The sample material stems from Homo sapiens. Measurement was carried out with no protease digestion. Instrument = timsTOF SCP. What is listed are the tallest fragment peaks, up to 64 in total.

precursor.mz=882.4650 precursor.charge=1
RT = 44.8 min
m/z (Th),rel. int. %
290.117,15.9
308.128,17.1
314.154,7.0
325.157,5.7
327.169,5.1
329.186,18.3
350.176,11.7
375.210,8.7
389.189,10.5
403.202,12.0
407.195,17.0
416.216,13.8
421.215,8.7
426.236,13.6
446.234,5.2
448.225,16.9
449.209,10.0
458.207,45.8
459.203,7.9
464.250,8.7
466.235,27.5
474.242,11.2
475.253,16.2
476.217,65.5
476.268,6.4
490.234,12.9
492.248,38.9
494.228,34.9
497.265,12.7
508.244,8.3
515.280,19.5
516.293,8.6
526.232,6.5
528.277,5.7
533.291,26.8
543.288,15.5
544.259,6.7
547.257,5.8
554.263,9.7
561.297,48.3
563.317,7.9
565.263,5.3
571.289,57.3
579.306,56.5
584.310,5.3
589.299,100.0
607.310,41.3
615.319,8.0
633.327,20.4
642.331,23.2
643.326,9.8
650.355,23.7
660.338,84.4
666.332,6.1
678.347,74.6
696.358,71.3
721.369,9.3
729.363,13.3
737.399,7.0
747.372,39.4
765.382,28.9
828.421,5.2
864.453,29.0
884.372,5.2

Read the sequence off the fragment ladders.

The uncharged mass of the precursor at m/z 882.4650 (1+) is 881.458 Da.

Reading the y ions from the C-terminus, with water plus a proton (19.018) as the start:
y(n) 476.268: +457.250 = a gap of unknown composition
y(n) 533.291: +57.023 = G
y(n) 696.358: +163.067 = Y
Gap between the last y ion and the whole peptide (MH+): 186.11 = a gap consistent with S + V

From a start of one proton (1.007), the b ions read from the N-terminal end:
b(n) 350.176: +349.169 = a gap of unknown composition
b(n) 407.195: +57.019 = G
b(n) 494.228: +87.033 = S
b(n) 607.310: +113.082 = L/I
b(n) 678.347: +71.037 = A
b(n) 765.382: +87.035 = S
Between the last b ion and the whole peptide (MH+ - H2O): 99.07 = V

The steps fix {186.11}YGSLASV, where a mass stands for residues that they leave open. Any L could be I.

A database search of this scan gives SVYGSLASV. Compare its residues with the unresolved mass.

SV accounts for the 186.11 gap (calc. 186.100).
Total: 881.449 Da calculated, 881.458 Da from the precursor.

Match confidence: secure
Assigned peaks: 290.117 = int(YGS-H2O), 308.128 = int(YGS), 329.186 = int(GSLA), 350.176 = b(3), 389.189 = b(4)-H2O, 407.195 = b(4), 421.215 = int(YGSL), 466.235 = a(5), 476.217 = b(5)-H2O, 476.268 = y(5), 494.228 = b(5), 515.280 = y(6)-H2O, 533.291 = y(6), 589.299 = b(6)-H2O, 607.310 = b(6), 650.355 = a(7), 660.338 = b(7)-H2O, 678.347 = b(7), 696.358 = y(7), 747.372 = b(8)-H2O, 765.382 = b(8), 864.453 = precursor-H2O